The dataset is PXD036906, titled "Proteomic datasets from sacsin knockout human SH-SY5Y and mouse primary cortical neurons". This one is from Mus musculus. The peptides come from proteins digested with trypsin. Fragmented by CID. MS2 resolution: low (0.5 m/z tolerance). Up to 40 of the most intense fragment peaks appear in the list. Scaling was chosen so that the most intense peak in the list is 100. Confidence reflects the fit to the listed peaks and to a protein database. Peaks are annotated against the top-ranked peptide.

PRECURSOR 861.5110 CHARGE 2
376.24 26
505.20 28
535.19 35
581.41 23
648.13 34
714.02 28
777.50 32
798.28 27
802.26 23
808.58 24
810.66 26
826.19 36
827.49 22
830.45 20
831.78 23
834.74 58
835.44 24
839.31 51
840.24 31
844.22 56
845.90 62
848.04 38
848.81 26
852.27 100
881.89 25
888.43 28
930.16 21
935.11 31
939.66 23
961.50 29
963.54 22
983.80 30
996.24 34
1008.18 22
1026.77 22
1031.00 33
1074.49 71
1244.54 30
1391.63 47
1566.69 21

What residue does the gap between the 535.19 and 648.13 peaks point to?
The match is leucine or isoleucine (L/I): gap 112.94, residue mass 113.08.

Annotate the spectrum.
852.27 parent-H2O++, 1074.49 y9, 1391.63 y12, 535.19 b3, 648.13 b4, 1244.54 y11, 888.43 y8

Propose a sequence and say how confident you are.
(tmt)-TFGIWTLLSSVIR
How sure: very high
Also possible: n/a

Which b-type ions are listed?
b3 and b4.